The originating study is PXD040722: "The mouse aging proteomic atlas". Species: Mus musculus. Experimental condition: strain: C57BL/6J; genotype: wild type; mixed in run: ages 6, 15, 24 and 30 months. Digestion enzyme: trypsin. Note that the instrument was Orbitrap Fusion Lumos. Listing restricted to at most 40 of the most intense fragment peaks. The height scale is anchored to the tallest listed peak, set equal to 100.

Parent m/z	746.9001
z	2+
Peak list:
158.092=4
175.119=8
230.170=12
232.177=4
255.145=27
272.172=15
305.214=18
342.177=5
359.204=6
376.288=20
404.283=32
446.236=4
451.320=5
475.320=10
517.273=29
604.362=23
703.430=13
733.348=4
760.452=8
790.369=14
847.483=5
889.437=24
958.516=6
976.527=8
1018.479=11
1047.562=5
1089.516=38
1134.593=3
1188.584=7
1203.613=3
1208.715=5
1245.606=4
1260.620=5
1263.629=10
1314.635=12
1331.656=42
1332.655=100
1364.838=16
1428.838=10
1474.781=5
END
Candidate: [TMTpro]-VAEVGSEASSPR
Confidence: almost certain
Modifications: a TMTpro tag on the N-terminus; Chemical formula: C56[13C]7H106N16[15N]2O23; Calculated mass: 1491.7854 Da; Error: +0.2 ppm; Share of listed intensity explained: 59%; Cleavages seen: 11 of 11; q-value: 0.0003; From protein: Docking protein 2 (Dok2, O70469); Position in protein: 71-82; Taxon: Mus musculus; Order not shown by the fragments: none
Fragment assignments:
| m/z | ion |
|---|---|
| 175.119 | y1 |
| 272.172 | y2 |
| 359.204 | y3 |
| 446.236 | y4 |
| 517.273 | y5 |
| 733.348 | y7 |
| 790.369 | y8 |
| 889.437 | y9 |
| 1018.479 | y10 |
| 1089.516 | y11 |
| 404.283 | b1 |
| 475.320 | b2 |
| 604.362 | b3 |
| 703.430 | b4 |
| 760.452 | b5 |
| 847.483 | b6 |
| 976.527 | b7 |
| 1047.562 | b8 |
| 1134.593 | b9 |
| 158.092 | y1-NH3 |
| 255.145 | y2-NH3 |
| 342.177 | y3-NH3 |
| 958.516 | b7-H2O |
| 1203.613 | b10-H2O |
| 376.288 | a1 |
| 305.214 | tag ion |